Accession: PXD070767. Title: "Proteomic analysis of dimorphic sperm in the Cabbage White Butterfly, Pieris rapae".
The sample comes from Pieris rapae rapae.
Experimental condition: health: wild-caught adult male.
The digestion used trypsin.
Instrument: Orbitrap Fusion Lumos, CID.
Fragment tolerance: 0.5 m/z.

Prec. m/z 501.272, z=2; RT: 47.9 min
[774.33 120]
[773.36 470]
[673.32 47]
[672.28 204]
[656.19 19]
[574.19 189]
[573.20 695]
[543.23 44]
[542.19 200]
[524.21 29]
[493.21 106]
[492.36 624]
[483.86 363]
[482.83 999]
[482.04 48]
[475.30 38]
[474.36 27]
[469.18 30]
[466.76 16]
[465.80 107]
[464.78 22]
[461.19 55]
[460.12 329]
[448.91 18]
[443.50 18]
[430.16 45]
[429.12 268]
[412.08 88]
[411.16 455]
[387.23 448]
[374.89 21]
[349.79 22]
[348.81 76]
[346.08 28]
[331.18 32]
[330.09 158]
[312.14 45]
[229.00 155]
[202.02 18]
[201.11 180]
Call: DITVINNGR
Certainty: 99%
PTMs: none
Chemical formula: C41H72N14O15
Share of listed intensity explained: 71%
Bond coverage: 5 of 8
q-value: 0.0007
Fragment matches: 346.08 (y3), 460.12 (y4), 573.20 (y5), 672.28 (y6), 773.36 (y7), 387.23 (y7^2+), 229.00 (b2), 330.09 (b3), 429.12 (b4), 542.19 (b5), 656.19 (b6), 312.14 (b3-H2O), 411.16 (b4-H2O), 524.21 (b5-H2O), 201.11 (a2), 492.36 (prec-H2O^2+), 412.08 (b4-H2O 13C), 430.16 (b4 13C), 461.19 (y4 13C), 543.23 (b5 13C), 574.19 (y5 13C), 673.32 (y6 13C), 774.33 (y7 13C)